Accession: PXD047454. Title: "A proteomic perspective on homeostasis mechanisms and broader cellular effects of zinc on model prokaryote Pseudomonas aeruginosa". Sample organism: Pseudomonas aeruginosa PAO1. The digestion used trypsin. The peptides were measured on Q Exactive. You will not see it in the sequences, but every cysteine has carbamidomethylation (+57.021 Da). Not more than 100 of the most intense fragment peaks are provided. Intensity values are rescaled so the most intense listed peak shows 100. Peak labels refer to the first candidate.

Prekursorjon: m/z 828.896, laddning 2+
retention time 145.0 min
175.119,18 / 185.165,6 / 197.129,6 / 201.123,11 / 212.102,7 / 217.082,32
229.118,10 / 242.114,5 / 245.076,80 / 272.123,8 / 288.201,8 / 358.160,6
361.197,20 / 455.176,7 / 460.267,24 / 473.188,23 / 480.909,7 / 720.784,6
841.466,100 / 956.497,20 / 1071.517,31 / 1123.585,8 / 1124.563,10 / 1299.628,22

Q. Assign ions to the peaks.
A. y1 = 175.12; internal ID-28 = 201.12; internal PN = 212.10; a2 = 217.08; internal ID = 229.12; b2 = 245.08; b3 = 358.16; y2 = 361.20; b4-18 = 455.18; y3 = 460.27; b4 = 473.19; y7 = 841.47; y8 = 956.50; y9 = 1071.52; y11 = 1299.63

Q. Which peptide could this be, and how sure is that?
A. DEIDLDDPNAVVWR (confidence 0.99)

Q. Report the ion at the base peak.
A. The peak at m/z 841.466 belongs to y7, i.e. the last 7 residues (PNAVVWR), charge 1+.